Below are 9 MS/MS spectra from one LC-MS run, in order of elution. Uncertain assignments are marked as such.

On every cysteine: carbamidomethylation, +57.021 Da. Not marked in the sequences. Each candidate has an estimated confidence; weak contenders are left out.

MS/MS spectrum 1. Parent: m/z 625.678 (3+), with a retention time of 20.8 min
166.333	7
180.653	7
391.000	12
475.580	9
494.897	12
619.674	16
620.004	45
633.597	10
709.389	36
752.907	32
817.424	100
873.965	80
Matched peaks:
- y13^2, 709.39
- y14^2, 752.91
- y15^2, 817.42
- y16^2, 873.97
- precursor-H2O^3, 619.67
- precursor-NH3^3, 620.00
Putative IDs:
#1 KLESPAQPLRQ(deam)VGAHSR	possible
#2 KLESPAQ(deam)PLRQVGAHSR	unlikely
The site of the modification is ambiguous.

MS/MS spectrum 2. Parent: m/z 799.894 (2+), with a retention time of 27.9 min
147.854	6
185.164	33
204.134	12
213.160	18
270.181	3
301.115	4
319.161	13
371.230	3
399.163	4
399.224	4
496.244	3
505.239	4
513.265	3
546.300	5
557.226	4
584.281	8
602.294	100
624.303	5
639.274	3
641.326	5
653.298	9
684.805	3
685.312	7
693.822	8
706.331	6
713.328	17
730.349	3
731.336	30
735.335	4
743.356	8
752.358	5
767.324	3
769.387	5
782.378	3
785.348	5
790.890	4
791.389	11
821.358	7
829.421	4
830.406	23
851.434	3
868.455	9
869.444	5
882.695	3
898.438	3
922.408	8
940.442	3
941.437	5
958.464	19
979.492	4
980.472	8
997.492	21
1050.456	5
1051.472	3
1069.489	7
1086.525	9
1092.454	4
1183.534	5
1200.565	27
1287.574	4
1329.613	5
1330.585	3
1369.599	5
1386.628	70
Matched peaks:
- y2, 204.13
- y3, 319.16
- y4, 505.24
- y5, 602.29
- y6, 731.34
- y7, 830.41
- y8, 958.46
- y9, 1086.53
- y10, 1200.57
- y11, 1329.61
- y12, 1386.63
- y12^2, 693.82
- y13^2, 743.36
- b2, 213.16
- b3, 270.18
- b4, 399.22
- b5, 513.27
- b6, 641.33
- b7, 769.39
- b8, 868.46
- b9, 997.49
- y5-H2O, 584.28
- y6-H2O, 713.33
- y8-NH3, 941.44
- y9-NH3, 1069.49
- y10-NH3, 1183.53
- y12-NH3, 1369.60
- y12-NH3^2, 685.31
- b5-NH3, 496.24
- b6-NH3, 624.30
- b7-NH3, 752.36
- b8-NH3, 851.43
- b9-H2O, 979.49
- b9-NH3, 980.47
- a2, 185.16
- a4, 371.23
- precursor-H2O^2, 790.89
- precursor-NH3^2, 791.39
- internal GEN, 301.12
- internal PWD, 399.16
Putative IDs:
#1 IVGENQQVQ(deam)PWDGK	confident

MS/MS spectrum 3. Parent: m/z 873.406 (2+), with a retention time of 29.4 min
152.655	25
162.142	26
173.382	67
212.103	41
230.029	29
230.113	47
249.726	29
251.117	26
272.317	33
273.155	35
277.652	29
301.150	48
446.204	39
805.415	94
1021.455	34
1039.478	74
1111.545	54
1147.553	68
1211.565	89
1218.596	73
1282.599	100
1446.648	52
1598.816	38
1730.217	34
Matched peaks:
- y7, 805.42
- y9, 1039.48
- y11, 1211.57
- y12, 1282.60
- b3, 230.11
- b4, 301.15
- y9-H2O, 1021.46
- y12-CH4SO, 1218.60
- b3-H2O, 212.10
- b5-H2O, 446.20
- a4, 273.16
Putative IDs:
#1 ATGAYATASM(ox)PEFDGLK	probable

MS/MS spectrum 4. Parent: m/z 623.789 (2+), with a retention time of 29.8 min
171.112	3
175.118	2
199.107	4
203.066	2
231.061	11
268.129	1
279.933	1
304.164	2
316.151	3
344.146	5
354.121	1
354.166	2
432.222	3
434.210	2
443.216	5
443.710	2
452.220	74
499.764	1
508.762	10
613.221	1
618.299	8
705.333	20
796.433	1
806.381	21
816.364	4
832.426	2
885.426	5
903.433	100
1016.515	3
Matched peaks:
- y1, 175.12
- y2, 304.16
- y3, 432.22
- y4, 618.30
- y5, 705.33
- y6, 806.38
- y7, 903.43
- y7^2, 452.22
- y8, 1016.52
- y8^2, 508.76
- b2, 231.06
- b3, 344.15
- y7-H2O, 885.43
- y7-H2O^2, 443.22
- y7-NH3^2, 443.71
- a2, 203.07
- a3, 316.15
- internal PT-CO, 171.11
- internal PT, 199.11
Putative IDs:
#1 DDLPTSWQQ(deam)R	probable
#2 DDLPTSWQ(deam)QR	unlikely
The site of the modification is ambiguous.

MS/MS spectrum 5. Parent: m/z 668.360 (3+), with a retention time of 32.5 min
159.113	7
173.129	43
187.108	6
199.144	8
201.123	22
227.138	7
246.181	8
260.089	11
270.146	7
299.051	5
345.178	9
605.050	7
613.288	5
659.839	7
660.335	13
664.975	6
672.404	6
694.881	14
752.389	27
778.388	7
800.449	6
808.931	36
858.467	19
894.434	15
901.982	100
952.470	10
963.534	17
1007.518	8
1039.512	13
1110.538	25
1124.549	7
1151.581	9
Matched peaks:
- y2, 246.18
- y13^2, 694.88
- y14^2, 752.39
- y15^2, 808.93
- y16^2, 858.47
- y17^2, 901.98
- b2, 201.12
- b3-H2O, 270.15
- a2, 173.13
- internal VS-CO, 159.11
- internal VS, 187.11
- internal VV, 199.14
Putative IDs:
#1 TVSVIN(deam)GATDRVVDTIDVK	probable

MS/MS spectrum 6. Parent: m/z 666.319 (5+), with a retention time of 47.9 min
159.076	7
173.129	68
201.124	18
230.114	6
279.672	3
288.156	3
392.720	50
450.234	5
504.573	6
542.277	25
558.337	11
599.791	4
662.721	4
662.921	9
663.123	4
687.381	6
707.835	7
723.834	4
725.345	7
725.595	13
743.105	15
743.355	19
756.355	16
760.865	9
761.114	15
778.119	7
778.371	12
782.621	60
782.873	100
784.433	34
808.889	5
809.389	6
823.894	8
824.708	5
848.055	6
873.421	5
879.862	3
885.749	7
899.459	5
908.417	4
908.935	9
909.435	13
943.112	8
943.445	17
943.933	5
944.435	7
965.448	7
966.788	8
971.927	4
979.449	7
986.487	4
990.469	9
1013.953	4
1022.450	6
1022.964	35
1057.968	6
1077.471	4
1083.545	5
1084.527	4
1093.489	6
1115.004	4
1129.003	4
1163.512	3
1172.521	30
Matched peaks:
- y5, 558.34
- y5^2, 279.67
- y6, 687.38
- y7, 784.43
- y7^2, 392.72
- y8, 899.46
- y8^2, 450.23
- y9, 986.49
- y10, 1083.55
- y10^2, 542.28
- y11^2, 599.79
- y14^2, 756.36
- y14^3, 504.57
- y20^2, 1077.47
- y24^3, 848.06
- y25^3, 885.75
- y26^3, 909.44
- y27^3, 943.11
- y28^3, 966.79
- y29^3, 990.47
- b2, 201.12
- b3, 288.16
- y15-H2O^2, 782.87
- a2, 173.13
- precursor-H2O^5, 662.72
- precursor-NH3^5, 662.92
- internal SA, 159.08
- internal SAA, 230.11
- precursor-NH3^5+i, 663.12
- y27^3+i, 943.45
Putative IDs:
#1 SLSAAATAIAAFVGFTEVAPTDDPSDPEGTKPR and a calcium ion in place of two protons (+37.947 Da), position not fixed by the fragments	probable

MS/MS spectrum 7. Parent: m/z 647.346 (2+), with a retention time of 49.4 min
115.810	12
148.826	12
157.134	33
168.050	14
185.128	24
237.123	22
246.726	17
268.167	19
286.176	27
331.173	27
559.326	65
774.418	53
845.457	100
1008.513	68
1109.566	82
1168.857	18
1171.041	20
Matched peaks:
- y4, 559.33
- y6, 774.42
- y7, 845.46
- y8, 1008.51
- y9, 1109.57
- b2, 185.13
- b3, 286.18
- b3-H2O, 268.17
- a2, 157.13
Putative IDs:
#1 LATYATNPLW(ox)K	likely
#2 LATYATNP(ox)LWK	unlikely
The site of the modification is ambiguous.

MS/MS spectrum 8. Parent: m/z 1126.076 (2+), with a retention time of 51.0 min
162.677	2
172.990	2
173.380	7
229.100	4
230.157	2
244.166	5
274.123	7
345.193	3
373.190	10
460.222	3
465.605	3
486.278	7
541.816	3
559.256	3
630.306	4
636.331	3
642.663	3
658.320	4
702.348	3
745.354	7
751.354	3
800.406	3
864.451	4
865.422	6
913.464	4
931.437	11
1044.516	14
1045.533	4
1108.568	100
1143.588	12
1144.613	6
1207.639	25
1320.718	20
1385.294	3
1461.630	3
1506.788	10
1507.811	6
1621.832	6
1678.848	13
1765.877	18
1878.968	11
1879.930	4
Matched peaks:
- y2, 244.17
- y5, 636.33
- y6, 751.35
- y7, 864.45
- y9, 1108.57
- y10, 1207.64
- y11, 1320.72
- y12, 1506.79
- y13, 1621.83
- y14, 1678.85
- y15, 1765.88
- y16, 1878.97
- b3, 274.12
- b4, 373.19
- b5, 486.28
- b8, 745.35
- b9, 931.44
- b10, 1044.52
- b11, 1143.59
- a4, 345.19
- internal PFLN(deam)QT, 702.35
Putative IDs:
#1 AAMVLSGDWLVPFLN(deam)QTYPK	probable
#2 AAMVLSGDWLVPFLNQ(deam)TYPK	unlikely
The site of the modification is ambiguous.

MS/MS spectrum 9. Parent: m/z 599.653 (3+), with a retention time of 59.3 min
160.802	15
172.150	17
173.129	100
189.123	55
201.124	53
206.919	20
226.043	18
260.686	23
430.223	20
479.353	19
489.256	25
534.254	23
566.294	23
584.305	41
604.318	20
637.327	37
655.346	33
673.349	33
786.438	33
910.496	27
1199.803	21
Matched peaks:
- y2, 189.12
- b2, 201.12
- b5, 430.22
- b8, 673.35
- b9, 786.44
- b7-H2O, 584.31
- b8-H2O, 655.35
- b11-H2O, 910.50
- a2, 173.13
Putative IDs:
#1 SLSAAATAIAAFVGFTEVA	probable

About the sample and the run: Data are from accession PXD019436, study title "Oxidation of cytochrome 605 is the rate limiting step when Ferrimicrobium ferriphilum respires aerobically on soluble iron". Sample from Ferrimicrobium acidiphilum DSM 19497. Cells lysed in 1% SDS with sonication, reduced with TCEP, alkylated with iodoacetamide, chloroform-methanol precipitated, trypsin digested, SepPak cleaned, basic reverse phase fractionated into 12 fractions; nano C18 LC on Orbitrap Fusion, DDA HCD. Proteolysis: trypsin. Recorded with HCD fragmentation (instrument: Orbitrap Fusion).